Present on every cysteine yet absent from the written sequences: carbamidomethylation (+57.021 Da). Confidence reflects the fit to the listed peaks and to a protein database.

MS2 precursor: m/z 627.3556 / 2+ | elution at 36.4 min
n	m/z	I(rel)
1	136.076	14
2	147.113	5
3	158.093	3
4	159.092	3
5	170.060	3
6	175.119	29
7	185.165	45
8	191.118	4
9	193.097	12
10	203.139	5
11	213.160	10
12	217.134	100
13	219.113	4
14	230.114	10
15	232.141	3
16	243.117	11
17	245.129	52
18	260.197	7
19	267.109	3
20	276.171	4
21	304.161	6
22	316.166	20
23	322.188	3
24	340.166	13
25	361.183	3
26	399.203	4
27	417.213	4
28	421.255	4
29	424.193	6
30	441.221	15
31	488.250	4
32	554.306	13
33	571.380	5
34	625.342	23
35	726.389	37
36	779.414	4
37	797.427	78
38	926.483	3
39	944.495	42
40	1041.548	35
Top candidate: LVPFATALHER (near certain)
PTMs: none | Theoretical neutral mass: 1252.6928 Da | Mass error: +3.1 ppm | Backbone bonds with an ion: 9 of 10 | Protein: Apolipoprotein A-IV (APOA4, F6RZ27) | Location: 83-93 | Taxon: Equus caballus | Measured neutral mass: 1252.697 Da
Explained peaks: 217.13 = internal PF-CO, 797.43 = y7, 245.13 = internal PF, 185.17 = a2, 944.50 = y8, 726.39 = y6, 1041.55 = y9, 175.12 = y1, 625.34 = y5, 316.17 = internal PFA, 441.22 = y3, 554.31 = y4, 213.16 = b2, 424.19 = y3-NH3, 304.16 = y2, 779.41 = y7-H2O, 417.21 = internal PFAT, 191.12 = internal FA-CO, 219.11 = internal FA, 488.25 = internal PFATA, 158.09 = y1-NH3, 267.11 = internal HE, 926.48 = y8-H2O, 322.19 = internal ALH

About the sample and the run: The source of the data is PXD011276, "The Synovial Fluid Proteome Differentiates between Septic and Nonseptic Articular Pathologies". The sample was obtained from Equus caballus. Experimental condition: material: synovial fluid; health: osteoarthritis; extract: ProteoMiner low-abundance protein enrichment, on-bead tryptic digest. Cleavage enzyme: trypsin. Instrument | Q Exactive.